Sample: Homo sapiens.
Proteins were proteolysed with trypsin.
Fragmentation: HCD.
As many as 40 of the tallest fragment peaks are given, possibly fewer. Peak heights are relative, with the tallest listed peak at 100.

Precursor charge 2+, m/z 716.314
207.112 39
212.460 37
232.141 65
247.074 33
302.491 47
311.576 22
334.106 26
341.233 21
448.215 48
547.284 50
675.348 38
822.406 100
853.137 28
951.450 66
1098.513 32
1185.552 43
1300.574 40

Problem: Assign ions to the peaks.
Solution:
822.406  y7
951.450  y8
232.141  y2
547.284  y5
448.215  y4
1185.552  y10
1300.574  y11
675.348  y6
247.074  b2
1098.513  y9
334.106  b3

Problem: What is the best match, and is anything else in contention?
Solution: MDSFEFQVTDGR, very high